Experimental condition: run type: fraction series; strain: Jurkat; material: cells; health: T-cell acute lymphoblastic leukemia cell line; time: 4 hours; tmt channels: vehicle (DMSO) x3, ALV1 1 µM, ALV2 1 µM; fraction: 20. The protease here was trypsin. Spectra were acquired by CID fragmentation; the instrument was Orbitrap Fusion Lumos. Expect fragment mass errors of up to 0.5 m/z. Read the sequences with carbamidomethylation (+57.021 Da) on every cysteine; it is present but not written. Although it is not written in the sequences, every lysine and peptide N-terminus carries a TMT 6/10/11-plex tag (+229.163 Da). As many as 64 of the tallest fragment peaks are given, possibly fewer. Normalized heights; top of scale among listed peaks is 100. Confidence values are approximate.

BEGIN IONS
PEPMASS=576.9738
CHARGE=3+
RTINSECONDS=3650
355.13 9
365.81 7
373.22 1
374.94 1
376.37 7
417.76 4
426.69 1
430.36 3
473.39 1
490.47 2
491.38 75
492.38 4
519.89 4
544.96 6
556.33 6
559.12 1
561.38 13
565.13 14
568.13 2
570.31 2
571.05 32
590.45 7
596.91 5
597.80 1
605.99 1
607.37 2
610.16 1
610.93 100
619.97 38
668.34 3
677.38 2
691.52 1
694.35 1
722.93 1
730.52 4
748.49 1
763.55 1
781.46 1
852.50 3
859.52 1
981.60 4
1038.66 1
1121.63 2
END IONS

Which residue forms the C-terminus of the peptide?
That is lysine (K).

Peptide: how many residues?
The peptide is 12 residues long.

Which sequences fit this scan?
1. ETFSSAEGTVDK [99%]

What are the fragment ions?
[(376.37, "y1"), (417.76, "b6-H2O++"), (430.36, "y6-H2O++"), (491.38, "y2"), (492.38, "y2 isotope"), (519.89, "b8++"), (561.38, "b9-H2O++"), (570.31, "b9++"), (571.05, "prec-H2O+++"), (590.45, "y3"), (610.93, "b10-H2O++"), (619.97, "b10++"), (668.34, "b11-H2O++"), (730.52, "y5-H2O"), (852.50, "b6"), (981.60, "b7")]